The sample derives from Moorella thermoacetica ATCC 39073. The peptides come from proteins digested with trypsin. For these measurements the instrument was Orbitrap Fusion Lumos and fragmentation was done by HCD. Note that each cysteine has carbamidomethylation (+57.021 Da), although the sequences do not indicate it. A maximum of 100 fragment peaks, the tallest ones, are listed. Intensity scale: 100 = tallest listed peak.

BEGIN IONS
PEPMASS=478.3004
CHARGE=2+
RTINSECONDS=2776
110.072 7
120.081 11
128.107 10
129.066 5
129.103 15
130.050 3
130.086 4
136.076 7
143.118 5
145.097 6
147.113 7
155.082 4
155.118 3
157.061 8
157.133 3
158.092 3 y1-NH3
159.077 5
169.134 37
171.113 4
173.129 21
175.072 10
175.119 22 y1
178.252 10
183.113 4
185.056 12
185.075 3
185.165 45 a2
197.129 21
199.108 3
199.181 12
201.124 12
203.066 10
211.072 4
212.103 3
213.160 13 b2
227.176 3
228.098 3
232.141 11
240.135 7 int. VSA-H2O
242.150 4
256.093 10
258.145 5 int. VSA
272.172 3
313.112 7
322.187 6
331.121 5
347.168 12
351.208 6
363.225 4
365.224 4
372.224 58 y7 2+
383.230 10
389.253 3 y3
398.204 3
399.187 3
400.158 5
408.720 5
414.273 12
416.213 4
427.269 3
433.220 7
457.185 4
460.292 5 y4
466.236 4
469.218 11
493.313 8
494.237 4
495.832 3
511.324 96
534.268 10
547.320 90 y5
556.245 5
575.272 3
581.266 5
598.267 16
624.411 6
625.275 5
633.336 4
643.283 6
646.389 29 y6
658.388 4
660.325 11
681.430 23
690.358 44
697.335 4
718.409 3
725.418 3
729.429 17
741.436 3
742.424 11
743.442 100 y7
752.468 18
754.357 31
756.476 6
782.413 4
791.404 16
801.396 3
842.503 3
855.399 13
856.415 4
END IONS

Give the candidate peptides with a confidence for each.
VLPVSALTR
Confidence in the match: 0.99
Likely interfering peptide: DFHGVSPNSFDGR (3+, m/z 478.89): y2 232.141, y3 347.168, b4 457.185, y4 494.237, y5 581.266, b6 643.283